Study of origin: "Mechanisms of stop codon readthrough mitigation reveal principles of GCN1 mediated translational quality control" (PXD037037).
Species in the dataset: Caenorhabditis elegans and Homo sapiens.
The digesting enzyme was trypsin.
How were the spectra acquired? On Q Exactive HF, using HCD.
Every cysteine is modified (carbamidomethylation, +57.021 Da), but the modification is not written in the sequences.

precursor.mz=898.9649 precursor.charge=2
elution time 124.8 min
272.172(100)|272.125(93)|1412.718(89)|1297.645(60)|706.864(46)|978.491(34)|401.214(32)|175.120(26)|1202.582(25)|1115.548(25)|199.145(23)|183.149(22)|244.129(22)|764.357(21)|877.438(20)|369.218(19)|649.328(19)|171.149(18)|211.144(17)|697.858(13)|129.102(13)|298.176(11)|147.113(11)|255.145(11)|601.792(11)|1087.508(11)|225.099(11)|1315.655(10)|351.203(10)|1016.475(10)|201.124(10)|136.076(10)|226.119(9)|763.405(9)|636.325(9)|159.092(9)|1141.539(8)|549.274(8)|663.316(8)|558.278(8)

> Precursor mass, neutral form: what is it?
1795.915 Da, i.e. (m/z − 1.00728) × 2.

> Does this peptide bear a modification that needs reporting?
Modifications to report: none.

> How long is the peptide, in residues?
Length: 16 residues.

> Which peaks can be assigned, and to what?
175.120 y(1) +R | 272.172 y(2) +P | 401.214 y(3) +E | 663.316 y(5) +FD | 764.357 y(6) +T | 877.438 y(7) +I | 978.491 y(8) +T | 1115.548 y(9) +H | 558.278 y(9)^2 | 1202.582 y(10) +S | 601.792 y(10)^2 | 1315.655 y(11) +L | 1412.718 y(12) +P | 706.864 y(12)^2 | 763.405 y(13)^2 +L | 272.125 b(3) +GDV | 255.145 y(2)-NH3 | 549.274 y(9)-H2O^2 | 1297.645 y(11)-H2O | 649.328 y(11)-H2O^2 | 697.858 y(12)-H2O^2 | 244.129 a(3) | 183.149 int. LP-CO | 201.124 int. LS | 211.144 int. LP | 225.099 int. SH | 298.176 int. PLS

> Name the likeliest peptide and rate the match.
- GDVLPLSHTITFDEPR, 99%